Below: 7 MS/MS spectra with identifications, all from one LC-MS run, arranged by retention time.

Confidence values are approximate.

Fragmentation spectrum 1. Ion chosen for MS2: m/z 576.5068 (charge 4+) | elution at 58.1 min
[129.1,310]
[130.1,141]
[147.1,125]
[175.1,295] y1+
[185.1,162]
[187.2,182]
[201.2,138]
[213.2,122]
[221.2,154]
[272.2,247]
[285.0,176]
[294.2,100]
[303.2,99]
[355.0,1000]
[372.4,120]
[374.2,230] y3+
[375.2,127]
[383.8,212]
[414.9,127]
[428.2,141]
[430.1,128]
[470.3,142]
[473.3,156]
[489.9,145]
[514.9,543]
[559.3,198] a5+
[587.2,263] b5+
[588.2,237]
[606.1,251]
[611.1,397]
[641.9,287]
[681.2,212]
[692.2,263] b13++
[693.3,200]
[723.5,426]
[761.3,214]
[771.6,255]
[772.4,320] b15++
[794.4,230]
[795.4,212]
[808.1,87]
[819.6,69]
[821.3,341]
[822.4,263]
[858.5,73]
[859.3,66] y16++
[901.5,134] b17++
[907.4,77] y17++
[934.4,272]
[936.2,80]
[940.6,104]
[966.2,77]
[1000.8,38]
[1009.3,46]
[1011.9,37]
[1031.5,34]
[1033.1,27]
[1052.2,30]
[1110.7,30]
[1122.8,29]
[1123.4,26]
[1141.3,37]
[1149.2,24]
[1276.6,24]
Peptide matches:
* QEECPKSPGKDPSGCEEQQAR: very likely
Theoretical neutral mass: 2301.9954 Da
Share of listed intensity explained: 16%
Protein's organism: Xenopus laevis

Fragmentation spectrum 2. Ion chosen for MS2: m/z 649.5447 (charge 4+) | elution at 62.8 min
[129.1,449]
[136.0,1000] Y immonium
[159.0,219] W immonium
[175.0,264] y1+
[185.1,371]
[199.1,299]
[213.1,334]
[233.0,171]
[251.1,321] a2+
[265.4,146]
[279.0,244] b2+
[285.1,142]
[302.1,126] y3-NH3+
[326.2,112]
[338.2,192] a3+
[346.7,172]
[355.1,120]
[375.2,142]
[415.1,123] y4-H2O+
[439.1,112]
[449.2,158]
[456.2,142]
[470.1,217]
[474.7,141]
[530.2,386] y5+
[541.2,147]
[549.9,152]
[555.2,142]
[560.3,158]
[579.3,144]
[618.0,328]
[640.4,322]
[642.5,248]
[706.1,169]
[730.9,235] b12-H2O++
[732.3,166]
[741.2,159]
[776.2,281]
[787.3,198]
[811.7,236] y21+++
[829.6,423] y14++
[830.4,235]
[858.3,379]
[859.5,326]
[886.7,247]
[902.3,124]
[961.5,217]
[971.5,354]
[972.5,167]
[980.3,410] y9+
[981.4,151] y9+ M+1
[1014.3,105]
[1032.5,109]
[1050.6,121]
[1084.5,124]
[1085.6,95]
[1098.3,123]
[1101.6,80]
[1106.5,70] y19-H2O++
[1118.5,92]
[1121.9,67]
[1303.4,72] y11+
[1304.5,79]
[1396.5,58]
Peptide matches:
* YDSDGVWDPEKWHSSLYPNSGR: very likely
Theoretical neutral mass: 2594.1462 Da
Share of listed intensity explained: 33%

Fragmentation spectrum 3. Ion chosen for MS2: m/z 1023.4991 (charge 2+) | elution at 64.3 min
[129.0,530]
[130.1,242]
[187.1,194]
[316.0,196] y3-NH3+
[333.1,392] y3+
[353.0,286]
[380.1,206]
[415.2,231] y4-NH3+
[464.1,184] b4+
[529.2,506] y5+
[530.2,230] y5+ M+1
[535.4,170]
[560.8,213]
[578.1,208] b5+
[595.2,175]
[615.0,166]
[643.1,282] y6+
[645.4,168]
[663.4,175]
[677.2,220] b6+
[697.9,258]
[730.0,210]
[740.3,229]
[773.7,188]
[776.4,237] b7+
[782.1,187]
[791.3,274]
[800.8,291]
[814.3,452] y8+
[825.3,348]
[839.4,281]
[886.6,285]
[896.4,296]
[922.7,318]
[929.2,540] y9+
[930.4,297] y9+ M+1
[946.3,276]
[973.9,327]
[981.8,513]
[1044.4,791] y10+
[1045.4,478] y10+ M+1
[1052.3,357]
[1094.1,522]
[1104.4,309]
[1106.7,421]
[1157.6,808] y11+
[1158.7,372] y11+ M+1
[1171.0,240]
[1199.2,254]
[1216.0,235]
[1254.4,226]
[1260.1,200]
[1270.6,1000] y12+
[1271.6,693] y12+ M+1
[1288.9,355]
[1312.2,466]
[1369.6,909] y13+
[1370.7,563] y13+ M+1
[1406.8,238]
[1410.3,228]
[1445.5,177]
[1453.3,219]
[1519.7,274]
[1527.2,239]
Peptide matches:
* FDSNNVVLIDDNGNPVGTR: near certain
Theoretical neutral mass: 2044.9814 Da
Share of listed intensity explained: 45%
Protein's organism: Xenopus laevis

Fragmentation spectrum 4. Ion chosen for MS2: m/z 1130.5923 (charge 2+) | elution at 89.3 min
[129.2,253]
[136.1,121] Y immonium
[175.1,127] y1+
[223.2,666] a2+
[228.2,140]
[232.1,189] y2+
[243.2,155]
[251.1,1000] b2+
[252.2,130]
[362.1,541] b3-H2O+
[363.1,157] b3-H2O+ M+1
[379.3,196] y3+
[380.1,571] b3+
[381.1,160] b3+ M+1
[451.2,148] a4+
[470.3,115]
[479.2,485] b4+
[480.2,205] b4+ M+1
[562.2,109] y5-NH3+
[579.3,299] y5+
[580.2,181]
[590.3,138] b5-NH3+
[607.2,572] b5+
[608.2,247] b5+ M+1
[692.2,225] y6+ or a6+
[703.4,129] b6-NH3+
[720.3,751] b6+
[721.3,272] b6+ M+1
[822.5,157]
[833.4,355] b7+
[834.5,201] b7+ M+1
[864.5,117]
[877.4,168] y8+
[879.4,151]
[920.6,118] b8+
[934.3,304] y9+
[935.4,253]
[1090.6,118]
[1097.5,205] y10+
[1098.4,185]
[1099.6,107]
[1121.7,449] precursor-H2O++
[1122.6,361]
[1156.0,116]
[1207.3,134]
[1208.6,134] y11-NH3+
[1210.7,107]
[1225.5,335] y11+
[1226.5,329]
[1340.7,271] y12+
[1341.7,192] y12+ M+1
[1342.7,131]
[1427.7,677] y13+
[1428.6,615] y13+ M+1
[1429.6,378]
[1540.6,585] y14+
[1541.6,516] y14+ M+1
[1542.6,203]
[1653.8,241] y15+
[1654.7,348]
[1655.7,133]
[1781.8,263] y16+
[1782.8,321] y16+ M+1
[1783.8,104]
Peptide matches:
* HLEVQILSDQYGNAISLFGR: near certain
Theoretical neutral mass: 2259.1648 Da
Share of listed intensity explained: 75%

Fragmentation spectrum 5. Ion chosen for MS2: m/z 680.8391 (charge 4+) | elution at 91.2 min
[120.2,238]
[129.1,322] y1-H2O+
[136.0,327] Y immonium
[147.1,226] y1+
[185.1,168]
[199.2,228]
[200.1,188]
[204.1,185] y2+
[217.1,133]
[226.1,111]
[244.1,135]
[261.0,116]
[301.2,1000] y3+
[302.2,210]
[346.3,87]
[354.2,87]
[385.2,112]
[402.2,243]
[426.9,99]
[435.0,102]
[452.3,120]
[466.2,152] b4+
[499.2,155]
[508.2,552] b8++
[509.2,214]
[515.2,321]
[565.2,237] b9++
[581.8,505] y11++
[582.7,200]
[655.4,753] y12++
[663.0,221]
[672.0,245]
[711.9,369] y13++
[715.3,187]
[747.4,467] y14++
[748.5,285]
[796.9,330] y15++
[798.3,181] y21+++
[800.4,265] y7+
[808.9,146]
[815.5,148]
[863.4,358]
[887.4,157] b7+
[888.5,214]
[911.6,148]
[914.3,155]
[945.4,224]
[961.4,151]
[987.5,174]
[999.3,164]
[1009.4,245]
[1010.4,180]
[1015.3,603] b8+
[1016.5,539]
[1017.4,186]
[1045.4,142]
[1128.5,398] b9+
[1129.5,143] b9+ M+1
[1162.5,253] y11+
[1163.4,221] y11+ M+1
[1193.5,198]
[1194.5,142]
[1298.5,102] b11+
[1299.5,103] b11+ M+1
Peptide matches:
* NITHYEEQLVALFGSSMDLRDPGK: near certain
Theoretical neutral mass: 2719.3276 Da
Share of listed intensity explained: 50%

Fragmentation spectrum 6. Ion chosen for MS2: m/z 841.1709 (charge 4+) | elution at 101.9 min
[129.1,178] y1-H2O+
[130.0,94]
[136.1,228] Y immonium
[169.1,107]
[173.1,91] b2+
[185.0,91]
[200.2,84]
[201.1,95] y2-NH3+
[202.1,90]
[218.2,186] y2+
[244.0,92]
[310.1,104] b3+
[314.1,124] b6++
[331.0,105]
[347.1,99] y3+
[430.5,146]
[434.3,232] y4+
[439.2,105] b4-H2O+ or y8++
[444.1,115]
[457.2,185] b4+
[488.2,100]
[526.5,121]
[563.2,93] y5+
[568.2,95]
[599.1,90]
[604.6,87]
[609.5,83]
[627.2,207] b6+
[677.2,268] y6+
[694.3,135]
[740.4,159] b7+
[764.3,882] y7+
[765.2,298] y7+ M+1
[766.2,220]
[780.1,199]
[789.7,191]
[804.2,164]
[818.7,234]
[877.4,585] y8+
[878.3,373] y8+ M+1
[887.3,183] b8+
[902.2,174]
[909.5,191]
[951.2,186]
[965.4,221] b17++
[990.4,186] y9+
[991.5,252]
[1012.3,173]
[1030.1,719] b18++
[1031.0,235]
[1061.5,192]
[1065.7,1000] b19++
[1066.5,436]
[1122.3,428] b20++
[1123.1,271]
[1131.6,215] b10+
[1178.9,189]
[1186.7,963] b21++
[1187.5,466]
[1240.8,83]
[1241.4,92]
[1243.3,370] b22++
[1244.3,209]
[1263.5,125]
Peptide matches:
* TAHFGLLFDEYQGLSHLEALEILSNESEAK: near certain
Theoretical neutral mass: 3360.6514 Da
Share of listed intensity explained: 60%
Protein's organism: Xenopus laevis

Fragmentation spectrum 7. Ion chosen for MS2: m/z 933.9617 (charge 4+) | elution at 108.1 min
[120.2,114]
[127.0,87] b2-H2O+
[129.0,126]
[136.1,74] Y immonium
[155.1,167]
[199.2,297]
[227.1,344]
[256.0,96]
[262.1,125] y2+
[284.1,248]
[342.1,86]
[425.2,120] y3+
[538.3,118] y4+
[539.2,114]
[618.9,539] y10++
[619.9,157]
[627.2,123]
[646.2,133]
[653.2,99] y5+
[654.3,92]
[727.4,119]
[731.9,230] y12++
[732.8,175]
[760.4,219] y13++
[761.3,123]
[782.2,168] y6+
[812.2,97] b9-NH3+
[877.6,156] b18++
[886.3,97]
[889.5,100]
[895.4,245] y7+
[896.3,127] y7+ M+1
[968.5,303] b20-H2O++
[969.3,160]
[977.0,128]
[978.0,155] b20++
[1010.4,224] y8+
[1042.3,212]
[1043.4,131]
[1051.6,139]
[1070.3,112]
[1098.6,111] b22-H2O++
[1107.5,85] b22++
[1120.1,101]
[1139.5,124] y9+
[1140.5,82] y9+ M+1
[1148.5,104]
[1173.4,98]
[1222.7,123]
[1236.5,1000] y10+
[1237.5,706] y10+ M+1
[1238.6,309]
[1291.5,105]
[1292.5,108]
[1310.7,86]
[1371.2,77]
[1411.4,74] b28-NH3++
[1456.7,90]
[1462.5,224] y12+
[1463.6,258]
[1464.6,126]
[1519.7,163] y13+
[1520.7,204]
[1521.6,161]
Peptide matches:
* GSGQDEAPSLVSSRPLTALSFLGPEPEDLEDLYSR: very likely
Theoretical neutral mass: 3731.8166 Da
Share of listed intensity explained: 50%
Protein's organism: Xenopus laevis

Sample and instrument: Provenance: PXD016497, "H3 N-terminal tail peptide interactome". The biological source of the sample is Xenopus laevis. The sample: material: egg extract; extract: biotinylated H3.3 N-terminal tail peptide pull-down, streptavidin beads. Cleavage enzyme: trypsin. Data were collected with HCD fragmentation on Orbitrap Fusion. Fragment m/z values are accurate only to about 0.5.